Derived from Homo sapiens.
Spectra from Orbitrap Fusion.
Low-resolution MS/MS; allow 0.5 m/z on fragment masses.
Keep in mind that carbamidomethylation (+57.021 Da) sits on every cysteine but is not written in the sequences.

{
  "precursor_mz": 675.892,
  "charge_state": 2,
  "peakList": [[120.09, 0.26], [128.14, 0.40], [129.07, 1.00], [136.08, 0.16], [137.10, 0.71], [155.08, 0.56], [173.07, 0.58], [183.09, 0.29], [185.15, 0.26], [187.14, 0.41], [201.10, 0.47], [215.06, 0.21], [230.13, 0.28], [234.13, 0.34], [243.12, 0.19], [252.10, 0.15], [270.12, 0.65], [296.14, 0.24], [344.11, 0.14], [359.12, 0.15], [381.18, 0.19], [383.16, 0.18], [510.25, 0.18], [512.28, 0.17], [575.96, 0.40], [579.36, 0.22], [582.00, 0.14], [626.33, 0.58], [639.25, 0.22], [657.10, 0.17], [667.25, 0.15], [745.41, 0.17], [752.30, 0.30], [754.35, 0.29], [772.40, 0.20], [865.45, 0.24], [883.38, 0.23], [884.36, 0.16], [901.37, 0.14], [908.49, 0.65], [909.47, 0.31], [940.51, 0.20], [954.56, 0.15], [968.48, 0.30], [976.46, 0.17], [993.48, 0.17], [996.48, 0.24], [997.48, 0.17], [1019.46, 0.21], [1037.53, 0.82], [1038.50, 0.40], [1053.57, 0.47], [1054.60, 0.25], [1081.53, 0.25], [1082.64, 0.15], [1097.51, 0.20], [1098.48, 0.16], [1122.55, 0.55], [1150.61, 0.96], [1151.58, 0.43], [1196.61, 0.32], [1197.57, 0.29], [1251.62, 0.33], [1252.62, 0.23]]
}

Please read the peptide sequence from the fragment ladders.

Taking the precursor at m/z 675.892 with its charge of 2+, we get a neutral mass of 1349.769 Da.

From the C-terminus, the y series, with water plus one proton (19.018) as its origin:
y ion 155.08: +136.06 = an unread stretch
y ion 270.12: +115.04 = D
y ion 383.16: +113.04 = L/I
y ion 579.36: +196.20 = perhaps P + V (order unknown)
y ion 745.41: +166.05 = an unread stretch
y ion 908.49: +163.08 = Y
y ion 1037.53: +129.04 = E
y ion 1150.61: +113.08 = L/I
y ion 1251.62: +101.01 = T
What is left from the last y ion to MH+: 99.16 = V

Here is the b series, read from the N-terminus and starting from a proton (1.007):
b2 201.10: +200.09 = perhaps A + E, or L/I + S, or T + V (order unknown)
b ion 772.40: +571.30 = an unread stretch
b ion 968.48: +196.08 = perhaps P + V (order unknown)
b ion 1081.53: +113.05 = L/I
b ion 1196.61: +115.08 = D
Gap between the last b ion and the whole peptide (MH+, less water): 136.16 = an unread stretch

The steps fix VTLEY(166.05 Da)(196.08 Da)LD(136.06 Da), where a mass stands for residues that they leave open. Each L may be isoleucine.

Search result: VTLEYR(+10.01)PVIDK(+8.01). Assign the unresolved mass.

R(+10.01) weighs 166.109, for the gap of 166.05.
PV weighs 196.121, for the gap of 196.08.
K(+8.01) weighs 136.109, for the gap of 136.06.
Whole peptide: calculated 1349.767 Da, measured 1349.769.

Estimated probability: 99%
Ions assigned: 155.08 is y1 | 270.12 is y2 | 383.16 is y3 | 579.36 is y5 | 745.41 is y6 | 908.49 is y7 | 1037.53 is y8 | 1150.61 is y9 | 575.96 is y9^2 | 1251.62 is y10 | 626.33 is y10^2 | 201.10 is b2 | 772.40 is b6 | 968.48 is b8 | 1081.53 is b9 | 1196.61 is b10 | 137.10 is y1-H2O | 252.10 is y2-H2O | 183.09 is b2-H2O | 296.14 is b3-H2O | 754.35 is b6-H2O | 173.07 is a2 | 940.51 is a8 | 136.08 is imm Y | 909.47 is y7+i | 1038.50 is y8+i | 1082.64 is b9+i | 1151.58 is y9+i | 1197.57 is b10+i | 1252.62 is y10+i